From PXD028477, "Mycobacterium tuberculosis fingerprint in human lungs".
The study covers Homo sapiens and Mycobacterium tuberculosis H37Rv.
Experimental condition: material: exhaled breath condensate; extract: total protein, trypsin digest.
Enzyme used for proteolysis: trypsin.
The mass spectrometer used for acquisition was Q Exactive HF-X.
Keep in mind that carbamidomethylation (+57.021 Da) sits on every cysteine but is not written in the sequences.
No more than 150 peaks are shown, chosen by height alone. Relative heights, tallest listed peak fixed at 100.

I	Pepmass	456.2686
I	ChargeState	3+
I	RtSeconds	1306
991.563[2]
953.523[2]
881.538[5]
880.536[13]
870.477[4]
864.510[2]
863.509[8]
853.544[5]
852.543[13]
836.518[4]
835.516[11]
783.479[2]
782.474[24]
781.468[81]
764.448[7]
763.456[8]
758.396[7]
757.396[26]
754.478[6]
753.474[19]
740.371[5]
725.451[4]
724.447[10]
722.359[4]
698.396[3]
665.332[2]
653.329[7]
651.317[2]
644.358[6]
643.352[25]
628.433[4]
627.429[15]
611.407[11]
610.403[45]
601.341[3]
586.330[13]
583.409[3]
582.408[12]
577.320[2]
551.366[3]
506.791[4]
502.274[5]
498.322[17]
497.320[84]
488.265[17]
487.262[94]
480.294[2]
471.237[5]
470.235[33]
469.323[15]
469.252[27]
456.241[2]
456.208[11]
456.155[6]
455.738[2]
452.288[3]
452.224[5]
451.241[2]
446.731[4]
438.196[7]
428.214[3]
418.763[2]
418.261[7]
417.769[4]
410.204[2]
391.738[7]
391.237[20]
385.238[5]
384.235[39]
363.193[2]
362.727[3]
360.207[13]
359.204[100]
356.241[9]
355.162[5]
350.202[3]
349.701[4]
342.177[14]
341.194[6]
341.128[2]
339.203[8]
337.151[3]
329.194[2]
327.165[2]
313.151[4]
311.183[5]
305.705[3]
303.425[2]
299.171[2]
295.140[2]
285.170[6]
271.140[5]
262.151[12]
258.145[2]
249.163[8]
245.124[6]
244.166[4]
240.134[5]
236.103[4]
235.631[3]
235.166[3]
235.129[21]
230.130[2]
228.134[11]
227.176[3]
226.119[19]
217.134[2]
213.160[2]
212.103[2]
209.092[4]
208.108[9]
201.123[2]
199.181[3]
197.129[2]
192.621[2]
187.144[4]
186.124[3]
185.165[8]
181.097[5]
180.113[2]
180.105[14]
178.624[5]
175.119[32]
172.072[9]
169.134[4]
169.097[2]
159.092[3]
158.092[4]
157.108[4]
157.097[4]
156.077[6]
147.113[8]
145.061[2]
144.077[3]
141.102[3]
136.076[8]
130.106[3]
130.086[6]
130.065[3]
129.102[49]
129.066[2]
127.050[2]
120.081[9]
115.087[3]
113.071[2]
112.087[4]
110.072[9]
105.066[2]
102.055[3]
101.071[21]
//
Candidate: RQVLLNGVQPSR
Confidence in the match: confident
PTMs: none | Error: -0.1 ppm | Share of listed intensity explained: 79% | Bonds covered: 10 of 11 | From protein: Complement C3 (C3, Q2UVX4) | Species: Bos taurus
Ions assigned: 101.071 [immonium Q] | 112.087 [immonium R-NH3] | 129.102 [int. GV-CO] | 130.106 [int. GV-CO iso1] | 144.077 [int. NG-CO] | 157.097 [int. GV] | 157.108 [y1-H2O] | 158.092 [y1-NH3] | 172.072 [int. NG] | 175.119 [y1] | 180.105 [y3(2+)] | 185.165 [int. VL-CO] | 192.621 [b3(2+)] | 199.181 [int. LL-CO] | 213.160 [int. VL] | 226.119 [int. QP] | 227.176 [int. LL] | 228.134 [int. QV] | 235.129 [y4-H2O(2+)] | 235.631 [y4-H2O(2+) iso1] | 245.124 [y2-NH3] | 249.163 [b4(2+)] | 262.151 [y2] | 271.140 [int. NGV] | 285.170 [b2] | 295.140 [int. QPS-H2O] | 305.705 [b5(2+)] | 313.151 [int. QPS] | 341.194 [y3-H2O] | 342.177 [y3-NH3] | 356.241 [a3] | 359.204 [y3] | 360.207 [y3 iso1] | 362.727 [b6(2+)] | 384.235 [b3] | 385.238 [b3 iso1] | 391.237 [b7(2+)] | 391.738 [b7(2+) iso1] | 469.252 [y4-H2O] | 469.323 [a4] | 470.235 [y4-NH3] | 471.237 [y4-NH3 iso1] | 480.294 [b4-NH3] | 487.262 [y4] | 488.265 [y4 iso1] | 497.320 [b4] | 498.322 [b4 iso1] | 582.408 [a5] | 583.409 [a5 iso1] | 586.330 [y5] | 610.403 [b5] | 611.407 [b5 iso1] | 643.352 [y6] | 644.358 [y6 iso1] | 724.447 [b6] | 725.451 [b6 iso1] | 740.371 [y7-NH3] | 753.474 [a7] | 754.478 [a7 iso1] | 757.396 [y7] | 758.396 [y7 iso1] | 763.456 [b7-H2O] | 764.448 [b7-NH3] | 781.468 [b7] | 782.474 [b7 iso1] | 783.479 [b7 iso2] | 852.543 [a8] | 853.544 [a8 iso1] | 863.509 [b8-NH3] | 864.510 [b8-NH3 iso1] | 870.477 [y8] | 880.536 [b8] | 881.538 [b8 iso1] | 991.563 [b9-NH3]